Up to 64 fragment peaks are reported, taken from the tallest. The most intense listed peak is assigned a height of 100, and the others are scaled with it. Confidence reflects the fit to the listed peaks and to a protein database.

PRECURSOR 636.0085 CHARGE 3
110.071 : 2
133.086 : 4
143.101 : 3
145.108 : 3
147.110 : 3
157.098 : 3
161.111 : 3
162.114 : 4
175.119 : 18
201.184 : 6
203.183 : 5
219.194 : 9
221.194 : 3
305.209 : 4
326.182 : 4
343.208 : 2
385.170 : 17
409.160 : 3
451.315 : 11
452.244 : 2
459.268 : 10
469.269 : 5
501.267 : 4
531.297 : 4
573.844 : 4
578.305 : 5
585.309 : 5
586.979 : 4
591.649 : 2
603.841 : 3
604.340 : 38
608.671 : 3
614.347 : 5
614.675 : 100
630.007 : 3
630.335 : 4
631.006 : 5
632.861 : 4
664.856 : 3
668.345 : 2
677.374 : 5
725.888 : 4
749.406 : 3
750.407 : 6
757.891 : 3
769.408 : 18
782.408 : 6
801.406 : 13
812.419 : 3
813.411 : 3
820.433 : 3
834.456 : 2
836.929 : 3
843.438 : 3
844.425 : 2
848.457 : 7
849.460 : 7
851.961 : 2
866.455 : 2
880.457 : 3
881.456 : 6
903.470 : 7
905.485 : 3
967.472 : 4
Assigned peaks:
y1 +R	175.12
y3 +PA	343.21
y6 +GAN	585.31
y9++ +RLM[Oxidation]	501.27
y12++ +VID	664.86
y14++ +GE	757.89
b3 +[iTRAQ8plex]-SGE	578.31
b4 +V	677.37
b6 +ID	905.49
b7++ +R	531.30
b12++	782.41
b14++ +PA	866.46
y3-NH3	326.18
y7-CH4SO	668.35
y9-CH4SO++	469.27
y12-CH4SO++	632.86
y14-CH4SO++	725.89
precursor-CH4SO+++	614.68
precursor-H2O+++	630.01
precursor-NH3+++	630.34
Sequences that fit:
* [iTRAQ8plex]-SGEVIDRLM[Oxidation]GANPAR, 99%
PTMs: an iTRAQ 8-plex tag on the N-terminus and oxidation on M9
Calculated mass: 1905.0045 Da
Precursor error: -0.4 ppm
Bond coverage: 8 of 14
Source protein: Thioredoxin domain-containing protein (PTTT1_LOCUS42592, A0A8J9TB61)
Location: 41-55
Neutral mass: 1905.004 Da
Residues the ladder does not order: G2-E3, I5-D6, L8-M9, G10-N12, P13-A14

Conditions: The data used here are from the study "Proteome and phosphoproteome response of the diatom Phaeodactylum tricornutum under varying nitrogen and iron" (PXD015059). Sample source (organism): Phaeodactylum tricornutum. The sample: material: cells. The digest was prepared with trypsin. Acquisition instrument: LTQ Orbitrap Velos.